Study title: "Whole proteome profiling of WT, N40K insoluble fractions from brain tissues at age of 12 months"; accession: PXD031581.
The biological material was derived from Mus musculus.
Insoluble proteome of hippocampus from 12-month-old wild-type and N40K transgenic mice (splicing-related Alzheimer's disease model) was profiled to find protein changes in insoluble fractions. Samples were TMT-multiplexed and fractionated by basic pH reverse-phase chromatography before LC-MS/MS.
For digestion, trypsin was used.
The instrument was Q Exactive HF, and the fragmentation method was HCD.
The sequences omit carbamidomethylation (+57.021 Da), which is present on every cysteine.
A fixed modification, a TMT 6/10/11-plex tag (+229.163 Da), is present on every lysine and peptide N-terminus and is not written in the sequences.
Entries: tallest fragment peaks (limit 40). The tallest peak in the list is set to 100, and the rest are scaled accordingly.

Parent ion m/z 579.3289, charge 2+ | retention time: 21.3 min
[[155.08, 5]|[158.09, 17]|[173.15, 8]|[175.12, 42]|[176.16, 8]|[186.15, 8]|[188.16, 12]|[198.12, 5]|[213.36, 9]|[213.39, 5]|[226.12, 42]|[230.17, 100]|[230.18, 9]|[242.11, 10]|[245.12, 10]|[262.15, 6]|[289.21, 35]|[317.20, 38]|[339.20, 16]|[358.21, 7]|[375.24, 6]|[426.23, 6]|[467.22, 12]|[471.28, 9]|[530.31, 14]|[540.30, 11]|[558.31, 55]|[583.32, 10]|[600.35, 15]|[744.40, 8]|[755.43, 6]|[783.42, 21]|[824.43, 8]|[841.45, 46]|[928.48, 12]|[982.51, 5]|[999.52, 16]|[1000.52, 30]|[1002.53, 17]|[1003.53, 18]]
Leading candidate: SPGSPQLSR (confidence 0.99)
Modifications: only the fixed ones | Calculated monoisotopic mass: 1156.6403 Da | Error: +2.5 ppm | Intensity explained: 78% | Backbone bonds with an ion: 7 of 8 | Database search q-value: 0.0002 | From protein: Synapsin-3 (Syn3, Q8JZP2) | Organism: Mus musculus | Observed mass: 1156.643 Da | Order not shown by the fragments: P5-Q6
Ion assignments: 230.17: tag ion | 558.31: b_4 | 841.45: y_8 | 175.12: y_1 | 226.12: internal PQ | 317.20: b_1 | 289.21: a_1 | 783.42: b_6 | 158.09: y_1-NH3 | 339.20: internal PQL | 600.35: y_5 | 530.31: a_4 | 467.22: internal PGSPQ | 540.30: b_4-H2O | 242.11: internal PGS | 583.32: y_5-NH3 | 245.12: y_2-NH3 | 471.28: b_3 | 824.43: y_8-NH3 | 744.40: y_7 | 358.21: y_3-NH3 | 262.15: y_2 | 426.23: internal SPQL | 755.43: a_6 | 375.24: y_3 | 198.12: internal PQ-CO | 155.08: internal PG